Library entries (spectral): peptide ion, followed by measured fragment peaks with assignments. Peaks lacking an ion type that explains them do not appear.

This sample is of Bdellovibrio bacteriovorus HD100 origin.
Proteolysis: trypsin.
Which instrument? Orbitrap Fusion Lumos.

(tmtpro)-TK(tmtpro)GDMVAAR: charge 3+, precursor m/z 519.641
229.129 ... 0.07 y2-17
300.166 ... 0.08 y3-17
406.262 ... 0.11 b1
505.809 ... 0.81 b4^2
547.301 ... 1.00 y5
571.329 ... 0.38 b5^2
620.862 ... 0.37 b6^2
656.382 ... 0.31 b7^2
691.899 ... 0.18 b8^2
719.346 ... 0.15 y7
Confidence in the match: very strong, 99%

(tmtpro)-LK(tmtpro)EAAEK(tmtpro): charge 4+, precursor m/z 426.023
173.092 ... 0.03 int EA-28
201.087 ... 0.03 int EA
226.165 ... 0.03 y1^2
281.680 ... 0.09 y2-18^2
305.214 ... 0.36 intact tag
390.304 ... 0.09 a1
418.299 ... 0.32 b1
451.320 ... 0.48 y1
490.326 ... 1.00 b3^2
516.839 ... 0.03 b4-18^2
525.844 ... 0.59 b4^2
561.363 ... 0.15 b5^2
562.354 ... 0.14 y2-18
580.362 ... 0.30 y2
633.393 ... 0.04 y3-18
651.403 ... 0.09 y3
722.439 ... 0.02 y4
Confidence in the match: very strong, 99%